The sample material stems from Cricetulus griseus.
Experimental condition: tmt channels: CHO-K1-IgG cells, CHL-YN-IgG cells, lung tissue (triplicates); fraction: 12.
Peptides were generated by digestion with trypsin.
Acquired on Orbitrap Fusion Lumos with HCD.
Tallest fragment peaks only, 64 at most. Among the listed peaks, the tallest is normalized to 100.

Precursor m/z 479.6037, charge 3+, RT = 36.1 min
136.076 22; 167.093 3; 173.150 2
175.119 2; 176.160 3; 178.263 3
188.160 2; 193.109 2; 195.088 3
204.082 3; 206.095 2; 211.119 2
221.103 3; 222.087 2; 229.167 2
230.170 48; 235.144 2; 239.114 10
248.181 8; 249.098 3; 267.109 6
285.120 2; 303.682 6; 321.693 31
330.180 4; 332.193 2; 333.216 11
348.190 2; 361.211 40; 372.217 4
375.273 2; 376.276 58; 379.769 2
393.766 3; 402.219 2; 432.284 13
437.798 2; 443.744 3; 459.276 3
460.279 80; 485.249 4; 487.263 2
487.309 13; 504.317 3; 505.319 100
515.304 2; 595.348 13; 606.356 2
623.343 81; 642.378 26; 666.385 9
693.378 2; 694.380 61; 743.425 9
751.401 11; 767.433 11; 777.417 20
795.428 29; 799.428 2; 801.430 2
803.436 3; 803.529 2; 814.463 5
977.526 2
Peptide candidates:
1) (tmt)-MVYATHEK(tmt) | 0.99
Chemical formula: C59[13C]8H107N13[15N]2O17S
Calculated monoisotopic mass: 1435.7899 Da
Precursor mass error: -0.4 ppm
Matched intensity: 87%
Cleavages seen: 7 of 7
From protein: Protein S100-A9 (LOC100772014, G3I8A9)
Location: 87-94
Neutral mass: 1435.789 Da
Fragment matches: y2 (505.319), b3 (623.343), b2 (460.279), b4 (694.380), y1 (376.276), whole tag (230.170), b1 (361.211), y3²⁺ (321.693), b5 (795.428), y3 (642.378), imm Y (136.076), b5-H2O (777.417), y2-H2O (487.309), a3 (595.348), a2 (432.284), a5 (767.433), a1 (333.216), TH internal (239.114), a4 (666.385), y4 (743.425), HE internal (267.109), y5 (814.463), y4²⁺ (372.217), TH-H2O internal (221.103), HE-H2O internal (249.098), TH-CO internal (211.119), y6 (977.526)